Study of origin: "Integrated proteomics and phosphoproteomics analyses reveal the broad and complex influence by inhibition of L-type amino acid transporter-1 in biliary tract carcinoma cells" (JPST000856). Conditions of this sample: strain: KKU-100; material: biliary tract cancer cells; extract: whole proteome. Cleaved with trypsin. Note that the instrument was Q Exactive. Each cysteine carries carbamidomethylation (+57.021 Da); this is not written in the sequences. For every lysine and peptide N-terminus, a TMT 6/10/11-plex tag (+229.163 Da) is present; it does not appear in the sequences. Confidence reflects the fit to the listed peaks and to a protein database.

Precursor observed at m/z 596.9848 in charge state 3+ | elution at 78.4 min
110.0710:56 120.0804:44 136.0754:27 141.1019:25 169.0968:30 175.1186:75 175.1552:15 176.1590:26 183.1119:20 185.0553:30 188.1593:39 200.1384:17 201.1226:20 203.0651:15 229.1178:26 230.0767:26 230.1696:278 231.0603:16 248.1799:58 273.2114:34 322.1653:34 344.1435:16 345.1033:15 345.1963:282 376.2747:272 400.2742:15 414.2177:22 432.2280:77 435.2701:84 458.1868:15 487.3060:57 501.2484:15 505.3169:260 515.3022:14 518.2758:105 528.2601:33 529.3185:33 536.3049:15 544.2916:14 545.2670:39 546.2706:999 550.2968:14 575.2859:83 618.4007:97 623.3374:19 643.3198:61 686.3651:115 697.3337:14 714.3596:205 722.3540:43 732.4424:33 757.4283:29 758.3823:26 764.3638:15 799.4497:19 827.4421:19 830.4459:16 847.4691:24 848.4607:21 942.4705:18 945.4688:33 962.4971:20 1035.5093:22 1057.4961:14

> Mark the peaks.
mz,ion
546.2706,b3
345.1963,b1
230.1696,intact tag
376.2747,y1
505.3169,y2
714.3596,b5
686.3651,a5
518.2758,a3
618.4007,y3
432.2280,b2
643.3198,b4
487.3060,y2-H2O
945.4688,y6-NH3
732.4424,y4
528.2601,b3-H2O
169.0968,int PA
229.1178,int LN[Deamidated]
230.0767,int DN
141.1019,int PA-CO
847.4691,y5
414.2177,b2-H2O
962.4971,y6
201.1226,int LN[Deamidated]-CO
827.4421,b6
799.4497,a6
942.4705,b7
231.0603,int N[Deamidated]D
830.4459,y5-NH3
344.1435,int LN[Deamidated]D
458.1868,int LN[Deamidated]DN
203.0651,int N[Deamidated]D-CO
345.1033,int N[Deamidated]DN
697.3337,b5-NH3
1057.4961,b8

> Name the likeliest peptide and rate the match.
{"N[Deamidated]SNPALN[Deamidated]DNLEK": "almost certain"}

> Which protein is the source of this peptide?
Chloride intracellular channel protein 1 (CLIC1, O00299), residues 120 to 131.